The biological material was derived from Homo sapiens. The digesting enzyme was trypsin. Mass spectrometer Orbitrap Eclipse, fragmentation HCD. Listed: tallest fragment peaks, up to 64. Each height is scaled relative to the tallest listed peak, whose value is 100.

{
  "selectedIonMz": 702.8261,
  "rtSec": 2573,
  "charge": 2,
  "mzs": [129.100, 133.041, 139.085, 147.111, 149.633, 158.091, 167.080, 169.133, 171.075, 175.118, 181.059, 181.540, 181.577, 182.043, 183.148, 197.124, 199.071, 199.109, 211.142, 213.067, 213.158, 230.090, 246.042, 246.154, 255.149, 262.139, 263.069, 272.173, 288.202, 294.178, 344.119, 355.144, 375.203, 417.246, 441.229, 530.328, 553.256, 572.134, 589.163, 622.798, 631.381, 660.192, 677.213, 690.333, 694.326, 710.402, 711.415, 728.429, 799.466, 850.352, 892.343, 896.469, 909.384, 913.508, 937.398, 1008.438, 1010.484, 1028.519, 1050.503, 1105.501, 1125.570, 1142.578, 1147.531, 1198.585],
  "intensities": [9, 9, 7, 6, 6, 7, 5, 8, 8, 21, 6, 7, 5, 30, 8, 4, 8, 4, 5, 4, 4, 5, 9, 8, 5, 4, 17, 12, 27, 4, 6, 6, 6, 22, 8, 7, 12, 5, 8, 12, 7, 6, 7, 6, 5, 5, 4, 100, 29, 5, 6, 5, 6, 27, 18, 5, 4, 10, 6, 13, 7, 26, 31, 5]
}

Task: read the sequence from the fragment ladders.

Precursor m/z = 702.8261, charge = 2+, neutral mass = 1403.638 Da.

y series, C-terminal end first, starting from the mass of water plus a proton (19.018):
y1 175.118: +156.100 = R
y2 288.202: +113.084 = L/I
y3 417.246: +129.044 = E
y4 530.328: +113.082 = L/I
y5 631.381: +101.053 = T
y6 728.429: +97.048 = P
y7 799.466: +71.037 = A
y8 913.508: +114.042 = N
y10 1142.578: +229.070 = tentatively D + N, order unknown
Remainder from the last y ion to MH+: 262.07 = tentatively D + M(+15.99), or M + M, order unknown

From the N-terminus, the b series, with one proton (1.007) as its origin:
b2 263.069: +262.062 = tentatively D + M(+15.99), or M + M, order unknown
b(n) 677.213: +414.144 = an unread stretch

These steps get as far as <262.062><229.070>NAPTLELR, leaving the gaps open. Mass does not tell L from I, so L stands for either.

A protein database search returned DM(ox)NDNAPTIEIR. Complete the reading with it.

DM(ox) accounts for the 262.062 gap (calc. 262.062).
ND accounts for the 229.070 gap (calc. 229.070).
Calculated mass 1403.635 Da; observed 1403.638 Da.

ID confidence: 0.99
Annotated peaks: 175.12 is y1, 288.20 is y2, 417.25 is y3, 530.33 is y4, 631.38 is y5, 728.43 is y6, 799.47 is y7, 913.51 is y8, 1142.58 is y10, 263.07 is b2, 677.21 is b6, 158.09 is y1-17, 199.07 is b2-64, 660.19 is b6-17, 199.11 is internal PT, 344.12 is internal NDN